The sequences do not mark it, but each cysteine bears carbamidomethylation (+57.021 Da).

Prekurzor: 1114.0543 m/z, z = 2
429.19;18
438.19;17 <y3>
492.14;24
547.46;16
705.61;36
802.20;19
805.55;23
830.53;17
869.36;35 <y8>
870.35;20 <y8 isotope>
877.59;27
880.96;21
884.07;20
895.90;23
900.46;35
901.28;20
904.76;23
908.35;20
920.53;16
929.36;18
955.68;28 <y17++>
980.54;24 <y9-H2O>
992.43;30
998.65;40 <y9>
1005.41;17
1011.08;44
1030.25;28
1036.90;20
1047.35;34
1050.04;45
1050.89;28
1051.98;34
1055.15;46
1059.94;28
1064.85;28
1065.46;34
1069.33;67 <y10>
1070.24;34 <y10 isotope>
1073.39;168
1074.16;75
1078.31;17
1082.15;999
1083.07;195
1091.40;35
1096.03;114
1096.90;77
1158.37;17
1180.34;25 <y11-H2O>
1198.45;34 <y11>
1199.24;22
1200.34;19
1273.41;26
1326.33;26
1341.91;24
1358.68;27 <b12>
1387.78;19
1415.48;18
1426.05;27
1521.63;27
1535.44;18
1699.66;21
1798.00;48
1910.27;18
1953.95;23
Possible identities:
  M[Oxidation]AVLNEQVKEAEGSSAEYKK (confidence 99%)
Modifications: oxidation on M1
Calculated mass: 2226.0838 Da
Precursor mass error: +4.6 ppm
Explained intensity: 11%
Cleavages seen: 6 of 19
From protein: Nuclear autoantigenic sperm protein (NASP, P49321)
Protein positions: 618-637
Taxon: Homo sapiens
Stretches of unproven order: M1-V3, L4-K9, G13-E17, Y18-K20

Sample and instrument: organism=Homo sapiens. Experimental condition: material: cultured cells; health: colorectal cancer; mixed cell lines: SW480 (non-metastatic) and SW620 (metastatic). Proteins were proteolysed with trypsin. MS instrument: LTQ Orbitrap Velos. Low-resolution MS/MS; allow 0.5 m/z on fragment masses.